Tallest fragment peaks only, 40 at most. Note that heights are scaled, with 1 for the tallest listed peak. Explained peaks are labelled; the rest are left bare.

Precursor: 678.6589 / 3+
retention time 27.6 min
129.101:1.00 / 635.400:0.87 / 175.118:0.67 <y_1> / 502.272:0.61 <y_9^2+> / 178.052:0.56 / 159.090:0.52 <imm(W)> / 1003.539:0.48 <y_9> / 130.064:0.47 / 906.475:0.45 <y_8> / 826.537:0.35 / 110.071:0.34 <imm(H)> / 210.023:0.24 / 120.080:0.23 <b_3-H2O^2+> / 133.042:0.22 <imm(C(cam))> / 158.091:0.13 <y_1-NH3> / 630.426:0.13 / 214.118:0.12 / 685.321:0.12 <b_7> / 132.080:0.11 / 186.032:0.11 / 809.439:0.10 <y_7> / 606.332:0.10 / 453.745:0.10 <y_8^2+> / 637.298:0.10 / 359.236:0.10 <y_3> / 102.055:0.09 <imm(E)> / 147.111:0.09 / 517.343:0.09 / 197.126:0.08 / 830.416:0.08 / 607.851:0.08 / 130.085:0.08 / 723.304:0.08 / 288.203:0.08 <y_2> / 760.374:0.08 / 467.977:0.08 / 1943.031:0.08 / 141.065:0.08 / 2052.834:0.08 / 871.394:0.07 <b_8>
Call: KAGNENAWC[+57.0215]PPNAQHALR - probable
PTMs: carbamidomethylation on C9
Chemical formula: C86H132N30O26S
Precursor error: -5.0 ppm
Intensity explained: 46%
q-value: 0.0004
Protein match: Oxidoreductase (SCO3092, Q8CJX7)
Protein's organism: Streptomyces coelicolor
Neutral mass: 2032.955 Da
Order not fixed by the main ion series: K1-A7, N12-H15

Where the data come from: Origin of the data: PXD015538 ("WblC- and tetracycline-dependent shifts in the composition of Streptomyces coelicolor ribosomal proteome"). Sample organism: Streptomyces coelicolor A3(2). YEME cultures treated with 0.25 µg/ml tetracycline for 2 h; 70S ribosomes purified by sucrose gradient, urea denatured, reduced, alkylated, trypsin digested, C18 cleaned; nanoLC C18 100 min gradient, Q Exactive HCD, label-free quantification in MaxQuant. Recorded for this sample: strain: A3(2); material: 70S ribosome fraction; genotype: wblC deletion mutant; treatment: tetracycline; dose: 0.25 µg/ml; time: 2 h. Cleaved with trypsin. Instrument: Q Exactive, HCD.